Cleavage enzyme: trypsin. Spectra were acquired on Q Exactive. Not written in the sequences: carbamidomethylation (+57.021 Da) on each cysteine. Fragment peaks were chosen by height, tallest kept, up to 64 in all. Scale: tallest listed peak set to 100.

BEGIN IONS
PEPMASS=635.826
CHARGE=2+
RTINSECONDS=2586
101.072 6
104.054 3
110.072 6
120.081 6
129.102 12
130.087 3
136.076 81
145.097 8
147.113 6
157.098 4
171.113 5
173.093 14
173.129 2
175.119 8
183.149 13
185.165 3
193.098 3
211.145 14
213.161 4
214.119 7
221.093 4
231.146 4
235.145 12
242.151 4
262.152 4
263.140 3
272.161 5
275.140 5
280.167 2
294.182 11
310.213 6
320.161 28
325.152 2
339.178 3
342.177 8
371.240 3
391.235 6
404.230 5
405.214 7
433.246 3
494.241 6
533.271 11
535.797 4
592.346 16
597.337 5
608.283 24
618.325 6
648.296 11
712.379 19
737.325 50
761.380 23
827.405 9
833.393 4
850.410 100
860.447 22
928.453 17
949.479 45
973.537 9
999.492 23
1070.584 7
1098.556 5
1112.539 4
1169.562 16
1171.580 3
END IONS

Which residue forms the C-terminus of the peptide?
Arginine, written R.

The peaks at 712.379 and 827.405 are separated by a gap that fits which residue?
Subtraction gives 115.026, which matches the residue mass of aspartate (D) (115.027).

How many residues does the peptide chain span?
It contains 12 residues.

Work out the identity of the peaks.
{"175.12": "y1", "712.38": "y6", "827.41": "y7", "928.45": "y8", "999.49": "y9", "1098.56": "y10", "173.09": "b2", "272.16": "b3", "145.10": "a2", "242.15": "int AVA", "120.08": "F immonium", "136.08": "Y immonium"}

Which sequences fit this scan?
TAVATDGAFYVR
Conf.: very strong, 99%
Probably co-isolated: ISPLVLDGSNQK, charge 2, m/z 635.86; its peaks: y1 147.11, y5 533.27, y6 648.30, y7 761.38, y8 860.45, y9 973.54, y10 1070.58